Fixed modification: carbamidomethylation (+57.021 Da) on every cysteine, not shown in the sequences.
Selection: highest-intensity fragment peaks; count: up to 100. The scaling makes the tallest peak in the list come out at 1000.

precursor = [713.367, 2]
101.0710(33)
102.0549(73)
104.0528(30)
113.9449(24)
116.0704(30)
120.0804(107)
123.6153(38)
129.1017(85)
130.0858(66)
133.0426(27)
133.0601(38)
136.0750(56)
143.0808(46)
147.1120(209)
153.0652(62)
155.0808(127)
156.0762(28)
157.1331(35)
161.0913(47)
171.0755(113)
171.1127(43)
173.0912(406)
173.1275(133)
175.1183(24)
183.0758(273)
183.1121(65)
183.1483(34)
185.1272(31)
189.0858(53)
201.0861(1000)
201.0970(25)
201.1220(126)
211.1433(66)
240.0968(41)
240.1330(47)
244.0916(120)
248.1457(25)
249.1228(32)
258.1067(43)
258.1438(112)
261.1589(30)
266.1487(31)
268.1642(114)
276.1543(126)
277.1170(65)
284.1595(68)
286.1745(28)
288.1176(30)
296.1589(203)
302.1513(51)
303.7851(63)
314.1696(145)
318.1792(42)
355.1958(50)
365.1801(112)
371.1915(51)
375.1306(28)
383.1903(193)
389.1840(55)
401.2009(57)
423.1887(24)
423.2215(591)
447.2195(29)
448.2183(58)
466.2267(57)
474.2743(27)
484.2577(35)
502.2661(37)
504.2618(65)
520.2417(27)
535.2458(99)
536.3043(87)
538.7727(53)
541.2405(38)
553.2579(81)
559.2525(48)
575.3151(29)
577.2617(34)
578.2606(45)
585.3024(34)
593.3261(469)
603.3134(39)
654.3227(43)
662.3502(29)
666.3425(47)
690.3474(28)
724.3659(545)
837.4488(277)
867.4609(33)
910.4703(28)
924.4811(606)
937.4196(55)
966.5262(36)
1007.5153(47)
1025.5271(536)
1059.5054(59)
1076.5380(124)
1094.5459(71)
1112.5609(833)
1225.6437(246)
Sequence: EALATSLM[Oxidation]GIFEK - almost certain
PTMs: oxidation on M8; Monoisotopic mass: 1424.7221 Da; Bond coverage: 7 of 12; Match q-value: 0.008; Protein match: Rab GDP dissociation inhibitor (LOC116301660, A0A6P8IIN4); Residues: 124-136; Observed mass: 1424.719 Da; Order not fixed by the main ion series: E1-A2, A4-M8
Explained peaks:
* 102.0549 = a1
* 104.0528 = immonium M
* 120.0804 = immonium F
* 129.1017 = y1-H2O
* 130.0858 = y1-NH3
* 147.1120 = y1
* 157.1331 = internal AL-CO
* 161.0913 = internal TS-CO
* 171.0755 = internal TS-H2O
* 171.1127 = internal GI
* 173.0912 = a2
* 173.1275 = internal SL-CO
* 183.0758 = b2-H2O
* 183.1121 = internal SL-H2O
* 185.1272 = internal AL
* 189.0858 = internal TS
* 201.0861 = b2
* 201.1220 = internal SL
* 249.1228 = internal FE-CO
* 258.1438 = y2-H2O
* 261.1589 = internal IF
* 276.1543 = y2
* 277.1170 = internal FE
* 286.1745 = a3
* 296.1589 = b3-H2O
* 314.1696 = b3
* 318.1792 = internal GIF
* 423.2215 = y3
* 447.2195 = internal GIFE
* 536.3043 = y4
* 575.3151 = y5-H2O
* 593.3261 = y5
* 1094.5459 = y10-H2O
* 1112.5609 = y10
* 1225.6437 = y11

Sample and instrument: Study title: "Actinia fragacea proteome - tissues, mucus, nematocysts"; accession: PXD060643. The sample comes from Actinia fragacea. The sample was digested using trypsin. Mass spectrometer Q Exactive HF, fragmentation HCD.